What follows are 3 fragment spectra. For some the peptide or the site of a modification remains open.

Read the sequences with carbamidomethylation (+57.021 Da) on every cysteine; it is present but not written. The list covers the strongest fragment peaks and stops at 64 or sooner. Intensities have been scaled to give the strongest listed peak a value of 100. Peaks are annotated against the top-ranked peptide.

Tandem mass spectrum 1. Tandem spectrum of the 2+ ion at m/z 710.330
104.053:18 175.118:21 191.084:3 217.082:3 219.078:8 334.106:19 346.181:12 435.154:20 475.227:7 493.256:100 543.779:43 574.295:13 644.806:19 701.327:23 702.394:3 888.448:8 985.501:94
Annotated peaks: 493.256 (y9++), 985.501 (y9), 543.779 (y10++), 701.327 (precursor-H2O++), 175.118 (y1), 435.154 (b4), 334.106 (b3), 644.806 (y12++), 104.053 (imm(M)), 574.295 (y5), 346.181 (y3), 888.448 (y8), 219.078 (b2), 475.227 (y4), 702.394 (y6), 217.082 (internal-DT), 191.084 (a2)
Possible peptides:
  MSDTPGEKVEGNR | 99%
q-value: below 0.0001 | Protein's organism: Pseudomonas putida

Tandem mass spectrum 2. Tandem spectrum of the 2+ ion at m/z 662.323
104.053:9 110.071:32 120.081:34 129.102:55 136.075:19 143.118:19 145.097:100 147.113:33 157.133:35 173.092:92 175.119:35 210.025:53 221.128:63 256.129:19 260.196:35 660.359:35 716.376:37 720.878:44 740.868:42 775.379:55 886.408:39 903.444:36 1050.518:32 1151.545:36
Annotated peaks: 145.097 (a2), 173.092 (b2), 129.102 (y1-H2O), 775.379 (y7), 886.408 (y8-NH3), 1151.545 (y10), 903.444 (y8), 260.196 (y2), 660.359 (y6), 120.081 (imm(F)), 147.113 (y1), 1050.518 (y9), 256.129 (b3-H2O)
Possible peptides:
  TATFQDGVEDLK | 99%
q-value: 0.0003 | Protein's organism: Pseudomonas putida

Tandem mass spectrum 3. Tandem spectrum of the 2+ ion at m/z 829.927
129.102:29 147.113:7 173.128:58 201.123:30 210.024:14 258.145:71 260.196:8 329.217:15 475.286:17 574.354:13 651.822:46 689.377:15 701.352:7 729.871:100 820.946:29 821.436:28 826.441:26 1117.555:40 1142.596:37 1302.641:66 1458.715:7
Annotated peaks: 729.871 (y13++), 258.145 (b3), 1302.641 (y11), 173.128 (a2), 651.822 (y11++), 1117.555 (y9), 201.123 (b2), 129.102 (y1-H2O), 826.441 (y7), 475.286 (y4), 689.377 (y6), 574.354 (y5), 260.196 (y2), 701.352 (y12++), 147.113 (y1), 1458.715 (y13)
Possible peptides:
  SIGVGQYQHDVSQLK | 50%
  SIGVGQYQHDVSQIK | 50%
Mass alone cannot separate the I and L versions.

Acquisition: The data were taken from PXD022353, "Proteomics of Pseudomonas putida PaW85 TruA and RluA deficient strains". Sampled organism(s): Pseudomonas putida KT2440. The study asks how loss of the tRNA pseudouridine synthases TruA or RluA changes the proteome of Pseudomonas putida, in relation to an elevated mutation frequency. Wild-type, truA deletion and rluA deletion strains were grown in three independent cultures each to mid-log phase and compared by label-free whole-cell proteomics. The protease used was trypsin. The mass spectrometer was LTQ Orbitrap XL.